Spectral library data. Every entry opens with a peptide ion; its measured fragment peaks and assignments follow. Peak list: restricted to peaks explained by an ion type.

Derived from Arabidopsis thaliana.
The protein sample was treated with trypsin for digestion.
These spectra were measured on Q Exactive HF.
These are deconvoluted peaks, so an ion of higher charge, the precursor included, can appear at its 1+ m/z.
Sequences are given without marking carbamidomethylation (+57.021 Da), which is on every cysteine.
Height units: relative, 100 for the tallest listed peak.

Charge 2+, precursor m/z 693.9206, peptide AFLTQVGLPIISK
[101.071:6] "imm Q",
[120.081:34] "imm F",
[129.102:10] "y1-18",
[130.087:9] "y1-17",
[147.113:16] "y1",
[183.149:10] "int(LP-28)",
[187.144:13] "int(LT-28)",
[191.118:56] "a2",
[197.129:9] "int(LT-18)",
[211.144:11] "int(LP)",
[215.139:24] "int(LT)",
[219.113:92] "b2",
[230.113:22] "int(TQ)",
[233.165:8] "int(FL-28)",
[234.145:28] "y2",
[261.160:8] "int(FL)",
[268.165:6] "int(GLP)",
[324.226:13] "int(LPI)",
[325.188:10] "int(LTQ-18)",
[329.179:7] "int(TQV)",
[332.197:34] "b3",
[343.196:13] "int(LTQ)",
[347.228:29] "y3",
[411.260:5] "int(PIIS)",
[415.234:10] "b4-18",
[433.245:19] "b4",
[468.800:6] "y9-18(2+)",
[557.365:83] "y5",
[561.303:7] "b5",
[642.357:6] "b6-18",
[660.368:7] "b6",
[670.450:10] "y6",
[727.471:100] "y7",
[826.539:66] "y8",
[937.572:21] "y9-17",
[954.601:26] "y9",
[1055.650:65] "y10",
[1150.716:9] "y11-18",
[1168.721:14] "y11"
Chance of being right: 99%

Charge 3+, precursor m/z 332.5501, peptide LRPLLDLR
[70.066:14] "imm P",
[86.097:100] "imm L/I",
[88.039:1] "imm D",
[112.087:2] "imm R-17",
[158.092:5] "y1-17",
[175.119:24] "y1",
[183.149:7] "int(PL-28)",
[201.123:10] "int(LD-28)",
[211.145:5] "int(PL)",
[229.119:3] "int(LD)",
[253.166:23] "b2-17",
[270.191:13] "b2",
[288.203:90] "y2",
[297.211:5] "b5(2+)",
[339.250:5] "a3",
[367.243:6] "b3",
[385.220:1] "y3-18",
[386.204:2] "y3-17",
[403.229:77] "y3",
[452.333:25] "a4",
[480.329:72] "b4",
[516.314:12] "y4",
[629.403:1] "y5",
[882.557:5] "y7"
Chance of being right: 99%

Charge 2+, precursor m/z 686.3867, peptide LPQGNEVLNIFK
[101.071:9] "imm Q",
[120.081:17] "imm F",
[129.102:11] "y1-18",
[130.086:6] "y1-17",
[147.113:14] "y1",
[183.149:12] "a2",
[185.165:4] "int(VL-28)",
[198.124:3] "int(PQ-28)",
[211.144:9] "b2",
[213.160:3] "int(VL)",
[226.118:15] "int(PQ)",
[228.134:4] "int(LN)",
[283.141:3] "int(PQG)",
[294.181:24] "y2",
[339.203:4] "b3",
[407.266:4] "y3",
[521.308:7] "y4",
[581.325:3] "y10(2+)",
[625.299:3] "int(PQGNEV)",
[634.393:8] "y5",
[721.354:3] "b7-17",
[733.469:4] "y6",
[738.377:5] "b7",
[862.504:4] "y7",
[948.475:3] "b9-17",
[965.508:10] "b9",
[976.545:4] "y8",
[1033.568:29] "y9",
[1078.580:4] "b10",
[1143.619:12] "y10-18",
[1144.600:10] "y10-17",
[1161.629:12] "y10",
[1241.651:17] "y11-17",
[1258.678:100] "y11",
[1371.762:45] "precursor"
Chance of being right: 99%

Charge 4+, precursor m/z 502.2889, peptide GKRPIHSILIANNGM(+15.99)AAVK
[143.118:13] "int(AV-28)",
[147.113:47] "y1",
[171.113:13] "int(AV)",
[173.128:16] "int(SI-28)",
[201.123:12] "int(SI)",
[246.180:18] "y2",
[317.220:9] "y3",
[388.254:31] "y4",
[492.810:16] "b9-18(2+)",
[528.315:11] "y6-64",
[535.287:9] "y5",
[592.311:32] "y6",
[661.423:16] "a6",
[689.418:28] "b6",
[706.357:15] "y7",
[727.916:10] "b14-17(2+)",
[758.442:12] "b7-18",
[776.449:36] "b7",
[871.524:33] "b8-18",
[889.536:100] "b8",
[1115.705:97] "b10",
[1186.738:58] "b11",
[1300.785:31] "b12",
[1471.845:15] "b14"
Chance of being right: 99%

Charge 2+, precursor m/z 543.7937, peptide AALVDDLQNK
[84.045:4] "imm Q-17",
[84.081:6] "imm K-17",
[86.097:100] "imm L/I",
[101.071:4] "imm Q",
[115.087:22] "a2",
[129.102:18] "y1-18",
[130.086:4] "y1-17",
[143.081:36] "b2",
[147.113:9] "y1",
[157.133:8] "int(AL-28)",
[185.128:6] "int(AL)",
[185.165:35] "int(LV-28)",
[187.107:14] "int(VD-28)",
[213.160:16] "int(LV)",
[215.102:3] "int(VD)",
[242.149:4] "int(LQ)",
[244.128:3] "y2-17",
[256.165:64] "b3",
[261.153:24] "y2",
[327.239:6] "a4",
[330.129:5] "int(VDD)",
[344.144:5] "int(DDL)",
[355.233:5] "b4",
[357.176:3] "int(DLQ)",
[371.204:7] "y3-18",
[372.187:9] "y3-17",
[389.212:9] "y3",
[443.211:5] "int(LVDD)",
[472.203:4] "int(DDLQ)",
[472.754:4] "y8(2+)",
[502.299:13] "y4",
[617.325:15] "y5",
[715.329:3] "y6-17",
[732.352:90] "y6",
[814.388:3] "y7-17",
[831.419:62] "y7",
[944.503:20] "y8"
Chance of being right: 99%

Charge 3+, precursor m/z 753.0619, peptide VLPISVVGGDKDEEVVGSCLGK
[183.149:24] "int(LP-28)",
[185.165:25] "a2",
[201.123:2] "int(IS)",
[204.134:5] "y2",
[211.144:12] "int(LP)",
[213.160:12] "b2",
[280.166:3] "int(PIS-18)",
[298.176:8] "int(PIS)",
[317.218:3] "y3",
[397.245:8] "int(PISV)",
[477.250:3] "y4",
[496.316:6] "int(PISVV)",
[564.283:4] "y5",
[621.304:33] "y6",
[720.372:22] "y7",
[746.849:2] "y14(2+)",
[819.438:5] "y8",
[948.482:4] "y9",
[1077.516:3] "y10",
[1320.649:2] "y12",
[1549.714:31] "y15",
[1648.783:37] "y16",
[1747.850:11] "y17",
[1817.857:3] "y18-17",
[1834.884:81] "y18",
[1947.968:12] "y19",
[2045.019:100] "y20"
Chance of being right: 99%